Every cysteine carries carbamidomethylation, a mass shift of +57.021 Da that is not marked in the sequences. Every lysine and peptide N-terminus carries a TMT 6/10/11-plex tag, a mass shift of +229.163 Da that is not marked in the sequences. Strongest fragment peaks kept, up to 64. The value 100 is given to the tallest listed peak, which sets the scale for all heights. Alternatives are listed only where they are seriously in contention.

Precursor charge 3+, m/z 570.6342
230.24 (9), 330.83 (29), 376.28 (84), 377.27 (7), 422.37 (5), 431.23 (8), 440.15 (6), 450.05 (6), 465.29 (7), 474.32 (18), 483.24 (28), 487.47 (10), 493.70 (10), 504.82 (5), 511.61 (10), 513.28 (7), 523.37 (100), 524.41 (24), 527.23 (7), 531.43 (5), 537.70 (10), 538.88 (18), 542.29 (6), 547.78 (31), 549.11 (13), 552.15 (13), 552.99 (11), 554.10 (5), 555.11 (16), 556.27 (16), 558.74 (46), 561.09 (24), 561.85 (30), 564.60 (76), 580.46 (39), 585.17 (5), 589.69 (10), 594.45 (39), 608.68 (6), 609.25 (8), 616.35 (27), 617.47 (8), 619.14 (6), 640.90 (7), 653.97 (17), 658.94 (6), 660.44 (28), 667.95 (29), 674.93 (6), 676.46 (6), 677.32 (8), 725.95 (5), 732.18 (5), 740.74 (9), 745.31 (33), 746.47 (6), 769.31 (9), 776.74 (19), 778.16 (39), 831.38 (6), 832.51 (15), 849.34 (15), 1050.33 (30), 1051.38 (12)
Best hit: SLGEESW(diox)HFK
P(correct): 90%
Modifications: dioxidation on W7
Theoretical neutral mass: 1708.8826 Da
Precursor error: -1.1 ppm
Bonds covered: 7 of 9
Protein match: Neural cell adhesion molecule 1 (Ncam1, P13595)
Location: 540-549
Neutral mass: 1708.881 Da
Annotated peaks: 330.83 -> y3^2, 376.28 -> y1, 377.27 -> y1 M+1, 474.32 -> y5-18^2, 483.24 -> y5^2, 523.37 -> y2, 524.41 -> y2 M+1, 538.88 -> y6-18^2, 547.78 -> y6^2, 564.60 -> precursor-18^3, 594.45 -> b8^2, 616.35 -> b4, 617.47 -> b4 M+1, 640.90 -> y8^2, 658.94 -> b9-18^2, 660.44 -> y3, 667.95 -> b9^2, 745.31 -> b5, 746.47 -> b5 M+1, 832.51 -> b6

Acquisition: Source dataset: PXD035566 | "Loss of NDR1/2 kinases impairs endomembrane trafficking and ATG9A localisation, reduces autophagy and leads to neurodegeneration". Source species: Mus musculus. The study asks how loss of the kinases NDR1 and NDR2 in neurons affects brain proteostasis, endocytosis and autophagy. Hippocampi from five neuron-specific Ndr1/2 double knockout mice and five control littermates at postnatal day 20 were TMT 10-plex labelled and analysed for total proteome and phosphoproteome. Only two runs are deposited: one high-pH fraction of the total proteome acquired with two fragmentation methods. Conditions of this sample: strain: C57BL/6J background; material: hippocampus; time: postnatal day 20; extract: total proteome (phospho-enrichment flow-through), high-pH reversed-phase fraction; tmt mix: 5 control and 5 Ndr1/2 double knockout hippocampi; fraction: high-pH fraction 4. Cleaved with trypsin. Which instrument and fragmentation? Orbitrap Eclipse and CID. Fragment masses are of low resolution, good to about 0.5 m/z.